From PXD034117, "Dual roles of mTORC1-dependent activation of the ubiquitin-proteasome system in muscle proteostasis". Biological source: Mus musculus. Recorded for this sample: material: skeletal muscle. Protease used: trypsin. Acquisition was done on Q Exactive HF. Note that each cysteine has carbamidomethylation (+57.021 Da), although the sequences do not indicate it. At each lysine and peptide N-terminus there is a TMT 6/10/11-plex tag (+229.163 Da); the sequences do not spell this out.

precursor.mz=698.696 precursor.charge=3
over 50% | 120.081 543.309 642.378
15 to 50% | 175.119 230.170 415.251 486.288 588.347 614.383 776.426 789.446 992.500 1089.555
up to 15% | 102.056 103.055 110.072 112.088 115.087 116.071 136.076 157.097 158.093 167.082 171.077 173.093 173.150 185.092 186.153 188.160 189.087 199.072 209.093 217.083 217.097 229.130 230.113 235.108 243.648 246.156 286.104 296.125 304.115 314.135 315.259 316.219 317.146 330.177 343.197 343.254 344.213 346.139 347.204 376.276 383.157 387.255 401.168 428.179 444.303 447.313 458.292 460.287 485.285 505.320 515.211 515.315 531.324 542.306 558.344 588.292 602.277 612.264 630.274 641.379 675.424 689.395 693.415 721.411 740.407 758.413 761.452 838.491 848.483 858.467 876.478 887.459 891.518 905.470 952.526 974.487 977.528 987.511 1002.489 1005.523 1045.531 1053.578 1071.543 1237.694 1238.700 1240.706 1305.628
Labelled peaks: 175.119 is y(1), 246.156 is y(2), 347.204 is y(3), 460.287 is y(4), 531.324 is y(5), 588.347 is y(6), 689.395 is y(7), 776.426 is y(8), 905.470 is y(9), 992.500 is y(10), 1089.555 is y(11), 1305.628 is y(13), 344.213 is b(1), 415.251 is b(2), 486.288 is b(3), 543.309 is b(4), 642.378 is b(5), 789.446 is b(6), 876.478 is b(7), 1005.523 is b(8), 158.093 is y(1)-NH3, 229.130 is y(2)-NH3, 330.177 is y(3)-NH3, 758.413 is y(8)-H2O, 887.459 is y(9)-H2O, 974.487 is y(10)-H2O, 1071.543 is y(11)-H2O, 858.467 is b(7)-H2O, 987.511 is b(8)-H2O, 316.219 is a(1), 387.255 is a(2), 458.292 is a(3), 515.315 is a(4), 614.383 is a(5), 761.452 is a(6), 848.483 is a(7), 977.528 is a(8), 157.097 is internal-GV, 167.082 is internal-PS-H2O, 171.077 is internal-ST-H2O, 173.093 is internal-TA, 185.092 is internal-PS, 189.087 is internal-ST, 199.072 is internal-SE-H2O, 217.083 is internal-SE, 217.097 is internal-FS-H2O, 230.113 is internal-TGA, 235.108 is internal-FS, 286.104 is internal-SES-H2O, 296.125 is internal-SEP-H2O, 304.115 is internal-SES, 314.135 is internal-SEP, 317.146 is internal-STGA, 343.197 is internal-TGAI, 401.168 is internal-SEPS, 102.056 is imm E, 112.088 is imm R-NH3, 120.081 is imm F, 230.170 is intact tag
First choice: NAAGVFSEPSESTGAITAR
Match confidence: 0.99
Not ruled out: none in contention
PTMs: only the fixed ones | Elemental formula: C86[13C]4H145N24[15N]O32 | Calculated monoisotopic mass: 2093.0592 Da | Explained intensity: 84% | Neutral mass: 2093.066 Da | Stretches of unproven order: none